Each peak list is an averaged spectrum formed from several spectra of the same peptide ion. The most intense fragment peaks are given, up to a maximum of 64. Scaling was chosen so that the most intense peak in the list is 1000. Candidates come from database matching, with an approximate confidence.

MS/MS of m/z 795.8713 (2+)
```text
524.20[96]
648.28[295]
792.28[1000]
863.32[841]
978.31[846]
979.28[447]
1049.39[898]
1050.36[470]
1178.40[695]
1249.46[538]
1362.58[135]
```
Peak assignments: 648.28 y8; 792.28 y10 +GS; 863.32 y11 +A; 978.31 y12 +D; 1049.39 y13 +A; 1178.40 y14 +E; 1249.46 y15 +A; 1362.58 y16 +L; 524.20 b5-H2O; 979.28 y12 13C; 1050.36 y13 13C
Putative IDs:
* EVLAEADAGSSGAGSGGR	strong
Chemical formula: C62H103N21O28; Theoretical neutral mass: 1589.7281 Da; Explained intensity: 100%; Backbone bonds with an ion: 8 of 17

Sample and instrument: Taxonomy: Zea mays. Fragmentation technique: HCD. The fragment scans are low resolution (about ±0.5 m/z).